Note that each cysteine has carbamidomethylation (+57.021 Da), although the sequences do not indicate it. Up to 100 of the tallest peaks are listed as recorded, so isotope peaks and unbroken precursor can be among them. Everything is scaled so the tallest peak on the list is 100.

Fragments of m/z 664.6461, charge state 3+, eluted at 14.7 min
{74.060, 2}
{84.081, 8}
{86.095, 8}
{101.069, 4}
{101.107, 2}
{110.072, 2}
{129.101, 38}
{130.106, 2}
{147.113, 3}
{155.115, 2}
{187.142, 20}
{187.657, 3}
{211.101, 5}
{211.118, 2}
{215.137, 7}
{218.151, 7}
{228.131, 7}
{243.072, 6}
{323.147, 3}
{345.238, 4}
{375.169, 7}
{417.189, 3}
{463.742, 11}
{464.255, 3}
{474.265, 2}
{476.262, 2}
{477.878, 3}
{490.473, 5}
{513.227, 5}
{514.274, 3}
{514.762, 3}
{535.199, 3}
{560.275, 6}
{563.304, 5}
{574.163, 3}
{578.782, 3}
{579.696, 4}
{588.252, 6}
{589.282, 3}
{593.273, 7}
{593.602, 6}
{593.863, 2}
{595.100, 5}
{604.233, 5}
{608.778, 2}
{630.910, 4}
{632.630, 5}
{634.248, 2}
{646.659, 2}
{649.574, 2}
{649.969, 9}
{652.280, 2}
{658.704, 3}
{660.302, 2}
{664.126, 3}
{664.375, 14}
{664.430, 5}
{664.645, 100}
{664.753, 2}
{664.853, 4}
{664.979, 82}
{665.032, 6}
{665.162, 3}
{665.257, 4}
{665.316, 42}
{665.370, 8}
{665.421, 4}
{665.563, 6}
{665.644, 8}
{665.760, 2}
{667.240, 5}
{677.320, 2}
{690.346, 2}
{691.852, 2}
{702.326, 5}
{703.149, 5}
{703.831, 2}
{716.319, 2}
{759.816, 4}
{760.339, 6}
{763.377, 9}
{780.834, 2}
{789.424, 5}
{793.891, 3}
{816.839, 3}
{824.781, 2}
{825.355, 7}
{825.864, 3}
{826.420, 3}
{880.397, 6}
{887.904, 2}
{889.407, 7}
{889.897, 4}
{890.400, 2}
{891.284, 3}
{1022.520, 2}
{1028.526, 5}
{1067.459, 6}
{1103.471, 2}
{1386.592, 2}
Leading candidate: TLKMDCSETHVQLACAK
Conf.: secure
Not ruled out: none in contention
Molecular formula: C81H138N24O28S3; Theoretical neutral mass: 1990.9275 Da; Mass error: -5.5 ppm; Share of listed intensity explained: 54%; Bonds covered: 12 of 16; Protein: LRRC37A/B like protein 1 C-terminal domain-containing protein (LOC100063851, A0A9L0T5T2); Precursor neutral mass: 1990.916 Da
Labelled peaks:
147.113  y1
74.060  y1(2+)
218.151  y2
690.346  y6
789.424  y7
463.742  y8(2+)
514.274  y9(2+)
578.782  y10(2+)
702.326  y12(2+)
825.355  y14(2+)
889.407  y15(2+)
593.273  y15(3+)
215.137  b2
474.265  b4
375.169  b6(2+)
887.904  b15(2+)
129.101  y1-H2O
1386.592  y12-NH3
816.839  y14-NH3(2+)
880.397  y15-H2O(2+)
187.142  a2
664.645  precursor(3+)
535.199  KMDC internal
84.081  immonium K-NH3
86.095  immonium L/I
101.107  immonium K
110.072  immonium H
130.106  y1-H2O iso1
593.602  y15(3+) iso1
664.979  precursor(3+) iso1
825.864  y14(2+) iso1

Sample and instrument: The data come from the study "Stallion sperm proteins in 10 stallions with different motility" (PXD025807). This one is from Equus caballus. Sample conditions: material: spermatozoa; method: reversed-phase UHPLC, positive ESI, Q-TOF, auto MS/MS, label-free. The proteins had been digested by trypsin. Ions fragmented via CID.